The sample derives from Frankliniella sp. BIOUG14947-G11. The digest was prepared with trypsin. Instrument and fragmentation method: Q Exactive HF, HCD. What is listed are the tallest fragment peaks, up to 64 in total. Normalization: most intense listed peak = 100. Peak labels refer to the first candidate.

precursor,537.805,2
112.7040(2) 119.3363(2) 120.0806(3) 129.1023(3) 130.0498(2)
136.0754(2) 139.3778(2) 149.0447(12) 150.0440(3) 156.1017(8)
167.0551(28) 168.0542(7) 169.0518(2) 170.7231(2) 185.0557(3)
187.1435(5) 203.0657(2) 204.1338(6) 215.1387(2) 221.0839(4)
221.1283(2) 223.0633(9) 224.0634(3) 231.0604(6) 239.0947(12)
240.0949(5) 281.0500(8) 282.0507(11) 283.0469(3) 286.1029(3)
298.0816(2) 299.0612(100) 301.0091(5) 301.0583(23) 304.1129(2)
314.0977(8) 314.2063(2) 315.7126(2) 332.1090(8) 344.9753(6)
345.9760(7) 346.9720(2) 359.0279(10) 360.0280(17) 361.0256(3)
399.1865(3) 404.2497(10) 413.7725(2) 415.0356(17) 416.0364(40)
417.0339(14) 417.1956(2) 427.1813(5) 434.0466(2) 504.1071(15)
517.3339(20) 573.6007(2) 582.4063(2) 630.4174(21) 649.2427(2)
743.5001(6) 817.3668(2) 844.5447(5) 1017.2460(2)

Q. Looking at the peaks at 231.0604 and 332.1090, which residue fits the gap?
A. The spacing comes out at 101.0486. That corresponds to threonine (T), residue mass 101.0477.

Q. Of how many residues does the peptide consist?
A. 9 residues long.

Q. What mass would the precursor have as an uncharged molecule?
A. Take the m/z, subtract 1.00728, multiply what remains by 2, and you get 1073.595 Da.

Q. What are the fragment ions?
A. y2 +GK (204.1338) | y3 +K[Lactyl] (404.2497) | y4 +L (517.3339) | y5 +L (630.4174) | y5^2+ (315.7126) | y6 +L (743.5001) | y7 +T (844.5447) | b2 +DD (231.0604) | b3 +T (332.1090) | y1-H2O (129.1023) | y7-H2O^2+ (413.7725) | b3-H2O (314.0977) | b4-H2O (427.1813) | a2 (203.0657) | a3 (304.1129)

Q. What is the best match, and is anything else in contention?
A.
1. DDTLLLK[Lactyl]GK	90%

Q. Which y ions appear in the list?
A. y2, y3, y4, y5, y6 and y7.

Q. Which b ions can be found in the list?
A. b2 and b3.